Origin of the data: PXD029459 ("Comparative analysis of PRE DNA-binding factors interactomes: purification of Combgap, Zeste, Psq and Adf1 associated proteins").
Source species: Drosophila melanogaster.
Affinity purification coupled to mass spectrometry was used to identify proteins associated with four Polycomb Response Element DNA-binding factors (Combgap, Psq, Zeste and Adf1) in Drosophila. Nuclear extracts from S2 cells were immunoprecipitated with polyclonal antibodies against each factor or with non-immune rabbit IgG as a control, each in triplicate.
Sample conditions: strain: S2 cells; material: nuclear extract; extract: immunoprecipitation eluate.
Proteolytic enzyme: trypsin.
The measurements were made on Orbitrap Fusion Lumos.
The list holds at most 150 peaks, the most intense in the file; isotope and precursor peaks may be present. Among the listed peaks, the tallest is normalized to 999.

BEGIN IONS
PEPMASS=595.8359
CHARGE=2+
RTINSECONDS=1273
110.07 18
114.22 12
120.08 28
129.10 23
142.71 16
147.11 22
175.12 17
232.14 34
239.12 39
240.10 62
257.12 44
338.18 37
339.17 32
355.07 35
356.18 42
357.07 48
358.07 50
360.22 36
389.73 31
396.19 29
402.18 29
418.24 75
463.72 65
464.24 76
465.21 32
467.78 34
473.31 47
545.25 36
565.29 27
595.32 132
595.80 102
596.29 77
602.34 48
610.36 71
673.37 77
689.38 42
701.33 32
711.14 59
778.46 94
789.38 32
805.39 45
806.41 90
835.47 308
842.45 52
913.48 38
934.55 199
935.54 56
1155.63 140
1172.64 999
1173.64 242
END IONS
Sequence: QQVGPAHLNVK - 0.99
Monoisotopic mass: 1189.6568 Da; Matched intensity: 34%
Peak annotations:
  110.07 H immonium
  129.10 y1-H2O
  147.11 y1
  239.12 b2-H2O
  240.10 b2-NH3
  257.12 b2
  338.18 b3-H2O
  339.17 b3-NH3
  356.18 b3
  360.22 y3
  389.73 y7++
  396.19 b4-NH3
  418.24 y8++
  464.24 b9-H2O++
  467.78 y9++
  473.31 y4
  610.36 y5
  701.33 b7-NH3
  778.46 y7
  835.47 y8
  934.55 y9